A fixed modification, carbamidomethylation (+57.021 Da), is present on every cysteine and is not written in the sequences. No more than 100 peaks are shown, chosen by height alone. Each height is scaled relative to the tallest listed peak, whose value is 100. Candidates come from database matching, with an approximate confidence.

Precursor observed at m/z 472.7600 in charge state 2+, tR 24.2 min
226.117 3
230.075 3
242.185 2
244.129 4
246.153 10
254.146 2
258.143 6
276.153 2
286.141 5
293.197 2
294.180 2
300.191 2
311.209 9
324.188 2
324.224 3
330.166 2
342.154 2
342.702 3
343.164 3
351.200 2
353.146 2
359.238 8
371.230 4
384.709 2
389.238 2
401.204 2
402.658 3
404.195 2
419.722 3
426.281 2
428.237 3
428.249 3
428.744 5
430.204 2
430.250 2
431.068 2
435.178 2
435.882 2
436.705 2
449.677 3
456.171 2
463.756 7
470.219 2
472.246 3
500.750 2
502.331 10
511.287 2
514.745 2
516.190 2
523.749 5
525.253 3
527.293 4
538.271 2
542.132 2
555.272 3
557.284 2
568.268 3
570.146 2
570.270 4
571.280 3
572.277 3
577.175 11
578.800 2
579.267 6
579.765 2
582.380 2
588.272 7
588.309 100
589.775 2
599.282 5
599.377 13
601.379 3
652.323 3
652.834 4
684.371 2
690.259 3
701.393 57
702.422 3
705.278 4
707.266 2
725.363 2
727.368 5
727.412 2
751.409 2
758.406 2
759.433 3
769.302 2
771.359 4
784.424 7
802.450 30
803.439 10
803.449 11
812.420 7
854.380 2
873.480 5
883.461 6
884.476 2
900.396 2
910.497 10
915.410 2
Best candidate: AATLDNIAR 0.99
PTMs: none
Elemental formula: C39H69N13O14
Calculated mass: 943.5087 Da
Precursor mass error: -3.4 ppm
Intensity explained: 50%
Backbone bonds with an ion: 6 of 8
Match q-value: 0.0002
Protein match: Histidine--tRNA ligase (hisS, Q9A2P3)
Protein's organism: Caulobacter vibrioides
Precursor neutral mass: 943.505 Da
Fragment assignments: 226.117 b3-H2O; 230.075 int(DN); 244.129 b3; 246.153 y2; 286.141 y5-NH3++; 330.166 int(TLD); 351.200 y6++; 359.238 y3; 401.204 int(ATLD); 428.237 y8-H2O++; 463.756 parent-H2O++; 568.268 b6-H2O; 571.280 y5-NH3; 588.309 y5; 684.371 y6-NH3; 701.393 y6; 784.424 y7-H2O; 802.450 y7; 803.449 y7 isotope; 873.480 y8

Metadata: The analysed material came from Caulobacter vibrioides NA1000. Sample conditions: strain: NA1000; material: whole cells. For digestion, trypsin was used. Run on timsTOF Pro.